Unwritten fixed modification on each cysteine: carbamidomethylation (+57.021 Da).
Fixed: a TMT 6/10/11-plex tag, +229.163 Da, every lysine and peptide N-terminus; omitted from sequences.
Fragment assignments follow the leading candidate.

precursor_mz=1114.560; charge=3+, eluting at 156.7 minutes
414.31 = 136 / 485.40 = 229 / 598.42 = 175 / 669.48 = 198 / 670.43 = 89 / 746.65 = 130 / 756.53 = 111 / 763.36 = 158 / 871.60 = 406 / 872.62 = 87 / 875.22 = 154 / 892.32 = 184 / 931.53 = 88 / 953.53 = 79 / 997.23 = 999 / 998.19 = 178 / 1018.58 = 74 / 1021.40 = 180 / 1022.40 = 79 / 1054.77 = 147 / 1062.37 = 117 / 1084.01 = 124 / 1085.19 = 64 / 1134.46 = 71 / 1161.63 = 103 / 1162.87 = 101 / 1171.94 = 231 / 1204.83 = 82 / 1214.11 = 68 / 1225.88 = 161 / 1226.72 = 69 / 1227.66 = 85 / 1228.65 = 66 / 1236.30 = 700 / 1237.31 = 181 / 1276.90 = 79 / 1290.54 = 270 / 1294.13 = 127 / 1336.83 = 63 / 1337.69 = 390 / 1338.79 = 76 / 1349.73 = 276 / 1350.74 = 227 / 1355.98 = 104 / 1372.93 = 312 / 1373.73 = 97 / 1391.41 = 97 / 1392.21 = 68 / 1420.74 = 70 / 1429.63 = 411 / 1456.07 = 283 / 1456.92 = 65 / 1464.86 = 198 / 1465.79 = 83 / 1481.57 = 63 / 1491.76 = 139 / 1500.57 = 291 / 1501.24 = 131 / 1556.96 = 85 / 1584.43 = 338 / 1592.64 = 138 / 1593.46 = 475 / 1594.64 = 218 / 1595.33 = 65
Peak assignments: 763.36 y_6 | 892.32 y_7 +E | 1021.40 y_8 +E | 1134.46 y_9 +I | 1491.76 y_10 +K | 875.22 y_12++ +QE | 931.53 y_13++ +L | 997.23 y_14++ +M | 1054.77 y_15++ +D | 1236.30 y_18++ +FSE | 1372.93 y_21++ +ASD | 1429.63 y_22++ +L | 953.53 y_22+++ | 1464.86 y_23++ +A | 1500.57 y_24++ +A | 414.31 b_2 +LA | 485.40 b_3 +A | 598.42 b_4 +L | 669.48 b_5 +A | 756.53 b_6 +S | 871.60 b_7 +D | 1018.58 b_8 +F | 1349.73 b_11 +SED | 1225.88 b_18++ | 1290.54 b_19++ +E | 1355.98 b_20++ +M | 1391.41 b_21++ +A | 1584.43 b_24++ +EQE | 746.65 y_10++ or y_16+++ | 670.43 b_5 isotope | 872.62 b_7 isotope | 1022.40 y_8 isotope | 1350.74 b_11 isotope
Call: LAALASDFSEDMLQEKIEEMAEQER
Match confidence: 99%
Modifications: only the fixed ones
Explained intensity: 64%
Bond coverage: 20 of 24
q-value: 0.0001
From protein: Nuclear pore complex protein Nup133 (NUP133, Q8WUM0)
Species: Homo sapiens
Neutral mass: 3340.658 Da
Residues the ladder does not order: S9-E10, Q14-E15, E22-E24

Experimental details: Species sampled: Homo sapiens. Experimental condition: fraction: 5. Proteolytic enzyme: trypsin. Acquisition: CID on Orbitrap Fusion Lumos. Expect fragment mass errors of up to 0.5 m/z.